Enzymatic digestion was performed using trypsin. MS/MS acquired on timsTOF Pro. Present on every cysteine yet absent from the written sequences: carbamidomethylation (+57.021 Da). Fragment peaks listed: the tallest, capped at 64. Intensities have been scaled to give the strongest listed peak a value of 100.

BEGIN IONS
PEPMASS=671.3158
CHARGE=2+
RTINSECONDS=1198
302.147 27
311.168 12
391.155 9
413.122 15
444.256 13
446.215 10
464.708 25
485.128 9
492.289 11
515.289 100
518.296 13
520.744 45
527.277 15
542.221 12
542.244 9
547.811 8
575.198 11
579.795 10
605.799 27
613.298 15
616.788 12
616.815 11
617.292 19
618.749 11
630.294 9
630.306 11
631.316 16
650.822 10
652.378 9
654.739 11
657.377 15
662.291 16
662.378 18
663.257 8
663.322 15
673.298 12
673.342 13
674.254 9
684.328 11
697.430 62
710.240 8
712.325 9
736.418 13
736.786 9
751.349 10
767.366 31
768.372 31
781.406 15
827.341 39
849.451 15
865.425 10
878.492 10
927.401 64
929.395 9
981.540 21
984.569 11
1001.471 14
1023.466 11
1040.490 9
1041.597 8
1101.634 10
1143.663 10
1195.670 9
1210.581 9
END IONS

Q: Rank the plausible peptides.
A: MGLLCHDPVGSR (99%)

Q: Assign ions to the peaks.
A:
| m/z | ion |
|---|---|
| 302.15 | y3-17 |
| 413.12 | int. CHD |
| 515.29 | y5 |
| 520.74 | y9^2+ |
| 605.80 | y11^2+ |
| 613.30 | y6-17 |
| 630.31 | y6 |
| 684.33 | a6 |
| 712.33 | b6 |
| 767.37 | y7 |
| 827.34 | b7 |
| 927.40 | y8 |
| 1023.47 | b9 |
| 1040.49 | y9 |
| 1210.58 | y11 |

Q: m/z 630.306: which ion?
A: m/z 630.306 = y6; the last 6 residues (DPVGSR), charge 1+.

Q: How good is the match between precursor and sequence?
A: The m/z should be 671.3237 in theory, so the error is -11.8 ppm.

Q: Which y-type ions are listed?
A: y5, y6, y7, y8, y9 and y11.